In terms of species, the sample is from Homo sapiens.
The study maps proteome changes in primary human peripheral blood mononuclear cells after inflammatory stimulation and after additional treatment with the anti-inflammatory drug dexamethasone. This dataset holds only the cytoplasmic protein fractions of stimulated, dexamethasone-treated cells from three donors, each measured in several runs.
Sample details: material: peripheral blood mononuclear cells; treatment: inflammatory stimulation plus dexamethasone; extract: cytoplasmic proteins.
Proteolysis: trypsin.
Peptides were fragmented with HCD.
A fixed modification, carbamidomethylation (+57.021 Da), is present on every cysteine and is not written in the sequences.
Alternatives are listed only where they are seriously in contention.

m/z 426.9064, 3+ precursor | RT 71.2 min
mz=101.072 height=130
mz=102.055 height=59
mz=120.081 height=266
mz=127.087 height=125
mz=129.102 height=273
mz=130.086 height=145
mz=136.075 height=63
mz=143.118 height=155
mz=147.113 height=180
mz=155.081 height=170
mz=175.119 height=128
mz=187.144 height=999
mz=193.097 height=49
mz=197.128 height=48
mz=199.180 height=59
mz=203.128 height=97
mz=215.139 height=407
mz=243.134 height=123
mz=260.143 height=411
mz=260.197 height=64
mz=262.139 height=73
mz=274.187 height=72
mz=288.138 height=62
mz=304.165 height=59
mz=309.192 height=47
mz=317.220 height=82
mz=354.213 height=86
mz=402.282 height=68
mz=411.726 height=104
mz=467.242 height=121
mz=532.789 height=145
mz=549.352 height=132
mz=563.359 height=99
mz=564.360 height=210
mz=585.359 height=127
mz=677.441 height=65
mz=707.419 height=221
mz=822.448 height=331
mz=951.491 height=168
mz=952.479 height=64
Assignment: TLLEDGTFKVR (confident)
Modified residues: none
Chemical formula: C57H95N15O18
Error: -0.5 ppm
Cleavages seen: 8 of 10
Source protein: NmrA-like family domain-containing protein 1 (NMRAL1, Q9HBL8)
Protein positions: 23-33
Species: Homo sapiens
Stretches of unproven order: T1-L2, G6-T7
Fragment ions:
- 102.055: imm E
- 120.081: imm F
- 175.119: y1
- 187.144: a2
- 197.128: b2-H2O
- 215.139: b2
- 243.134: LE internal
- 274.187: y2
- 354.213: y6++
- 402.282: y3
- 411.726: y7++
- 467.242: y8-H2O++
- 532.789: y9++
- 549.352: y4
- 707.419: y6
- 822.448: y7
- 951.491: y8